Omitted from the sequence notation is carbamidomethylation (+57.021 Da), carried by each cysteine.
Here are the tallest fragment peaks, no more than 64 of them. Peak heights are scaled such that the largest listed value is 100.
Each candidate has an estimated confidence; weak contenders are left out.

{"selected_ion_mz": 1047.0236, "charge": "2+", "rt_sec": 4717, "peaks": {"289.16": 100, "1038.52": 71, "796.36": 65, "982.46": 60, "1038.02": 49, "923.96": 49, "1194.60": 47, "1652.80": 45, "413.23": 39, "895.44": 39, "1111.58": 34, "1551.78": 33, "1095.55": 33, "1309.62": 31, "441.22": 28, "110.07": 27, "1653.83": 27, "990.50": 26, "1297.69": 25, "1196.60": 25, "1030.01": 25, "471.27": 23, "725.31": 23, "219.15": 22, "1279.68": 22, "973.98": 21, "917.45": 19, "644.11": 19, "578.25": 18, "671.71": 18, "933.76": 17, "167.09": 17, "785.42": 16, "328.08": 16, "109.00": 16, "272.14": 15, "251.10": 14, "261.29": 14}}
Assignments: 289.16 y2 +NR | 578.25 y5 +SSD | 725.31 y6 +F | 796.36 y7 +A | 895.44 y8 +V | 982.46 y9 +S | 1095.55 y10 +L | 1194.60 y11 +V | 1309.62 y12 +D | 1551.78 y13 +K(gg) | 1652.80 y14 +T | 923.96 y16(2+) +GH | 441.22 b4 | 1111.58 b9 | 1297.69 b11 +SV | 272.14 y2-17 | 1279.68 b11-18 | 219.15 a2 | 413.23 a4 | 1038.02 prec-18(2+) | 1038.52 prec-17(2+) | 110.07 imm(H)
Assignment: FVGHTK(gg)DVLSVAFSSDNR (99%)
Elemental formula: C91H141N27O30; Monoisotopic mass: 2092.0338 Da; Mass error: -0.5 ppm; Backbone bonds with an ion: 12 of 17; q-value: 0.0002; Organism: Homo sapiens; Precursor neutral mass: 2092.033 Da

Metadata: Origin (species): Homo sapiens. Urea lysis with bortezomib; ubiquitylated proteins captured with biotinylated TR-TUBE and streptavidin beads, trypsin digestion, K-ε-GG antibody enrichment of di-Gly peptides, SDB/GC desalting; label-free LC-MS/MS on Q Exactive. Sample conditions: strain: HCT116; material: cells; health: colon carcinoma; treatment: untreated; dose: 0 M; time: 0 min; extract: di-Gly peptide enrichment of TUBE-captured ubiquitylated proteins. For digestion, trypsin was used. The experiment used Q Exactive as its mass spectrometer.